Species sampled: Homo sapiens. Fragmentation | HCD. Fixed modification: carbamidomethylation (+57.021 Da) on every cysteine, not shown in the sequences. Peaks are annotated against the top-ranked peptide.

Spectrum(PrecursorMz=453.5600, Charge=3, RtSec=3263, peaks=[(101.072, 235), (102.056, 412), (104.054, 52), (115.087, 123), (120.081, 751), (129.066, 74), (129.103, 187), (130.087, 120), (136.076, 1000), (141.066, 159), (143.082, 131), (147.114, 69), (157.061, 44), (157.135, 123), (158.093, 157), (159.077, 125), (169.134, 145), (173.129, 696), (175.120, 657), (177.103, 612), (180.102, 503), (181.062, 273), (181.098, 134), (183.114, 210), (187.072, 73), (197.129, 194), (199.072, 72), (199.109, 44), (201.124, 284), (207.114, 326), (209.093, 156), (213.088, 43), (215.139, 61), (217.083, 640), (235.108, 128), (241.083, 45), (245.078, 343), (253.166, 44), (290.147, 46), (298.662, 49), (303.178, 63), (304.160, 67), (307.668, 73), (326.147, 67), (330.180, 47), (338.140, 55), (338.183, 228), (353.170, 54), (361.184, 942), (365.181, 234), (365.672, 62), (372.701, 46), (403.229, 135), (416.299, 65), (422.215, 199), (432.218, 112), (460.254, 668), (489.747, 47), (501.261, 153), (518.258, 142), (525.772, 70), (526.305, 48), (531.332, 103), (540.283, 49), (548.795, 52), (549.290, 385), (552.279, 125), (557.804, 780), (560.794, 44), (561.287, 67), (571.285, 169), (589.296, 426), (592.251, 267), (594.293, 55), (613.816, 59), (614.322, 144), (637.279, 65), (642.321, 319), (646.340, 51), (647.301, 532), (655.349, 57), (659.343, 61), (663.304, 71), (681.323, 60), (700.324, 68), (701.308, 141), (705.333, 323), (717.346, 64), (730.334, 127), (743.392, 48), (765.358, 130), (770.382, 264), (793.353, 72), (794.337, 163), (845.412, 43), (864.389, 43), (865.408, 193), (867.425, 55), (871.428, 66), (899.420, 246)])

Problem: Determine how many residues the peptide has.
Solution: Length: 12 residues.

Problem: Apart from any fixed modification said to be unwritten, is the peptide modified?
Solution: None.

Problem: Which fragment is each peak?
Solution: 101.072 -> imm Q, 102.056 -> imm E, 158.093 -> y1-NH3, 175.120 -> y1, 181.098 -> y3++, 217.083 -> a2, 245.078 -> b2, 304.160 -> y2, 361.184 -> y3, 460.254 -> y4, 501.261 -> y9++, 548.795 -> y10-H2O++, 549.290 -> y10-NH3++, 557.804 -> y10++, 571.285 -> b5, 589.296 -> y5, 613.816 -> y11-NH3++, 642.321 -> b6, 700.324 -> y6-NH3, 770.382 -> b7, 845.412 -> y8, 871.428 -> a8, 899.420 -> b8

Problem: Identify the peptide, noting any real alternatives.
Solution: DELRGAQEVGER (confidence 99%)

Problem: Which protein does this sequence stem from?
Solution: Plectin (PLEC, Q15149), residues 1288 to 1299.